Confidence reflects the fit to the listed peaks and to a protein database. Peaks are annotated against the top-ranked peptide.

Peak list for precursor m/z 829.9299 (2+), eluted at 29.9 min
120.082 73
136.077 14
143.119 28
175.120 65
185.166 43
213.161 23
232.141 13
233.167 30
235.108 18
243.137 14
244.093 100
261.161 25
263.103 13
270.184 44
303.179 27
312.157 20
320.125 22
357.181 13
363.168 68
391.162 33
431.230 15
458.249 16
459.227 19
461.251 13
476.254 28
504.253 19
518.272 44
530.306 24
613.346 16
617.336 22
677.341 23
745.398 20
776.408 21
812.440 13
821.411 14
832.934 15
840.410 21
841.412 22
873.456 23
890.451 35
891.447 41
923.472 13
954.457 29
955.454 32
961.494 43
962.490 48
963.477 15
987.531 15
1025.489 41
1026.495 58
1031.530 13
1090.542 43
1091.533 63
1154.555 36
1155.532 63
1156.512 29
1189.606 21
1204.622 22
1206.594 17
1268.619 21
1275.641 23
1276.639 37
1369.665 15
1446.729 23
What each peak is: 175.120 y1 +R, 232.141 y2 +G, 303.179 y3 +A, 923.472 y9, 1206.594 y12 +GPE, 1369.665 y13 +Y, 890.451 b8, 821.411 parent-NH3(2+), 120.082 imm F, 136.077 imm Y
Putative IDs: {"K[+14.0157]FYGPEGPYGVFAGR": "75%"}
Observed mass: 1657.845 Da

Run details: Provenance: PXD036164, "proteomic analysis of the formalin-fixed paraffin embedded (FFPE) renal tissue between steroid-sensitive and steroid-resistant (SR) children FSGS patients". Taxon: Homo sapiens. Sample details: material: kidney biopsy, formalin-fixed paraffin-embedded; clinical group: focal segmental glomerulosclerosis (children). Peptides were generated by digestion with trypsin. Instrument: Q Exactive HF (fragmentation by HCD).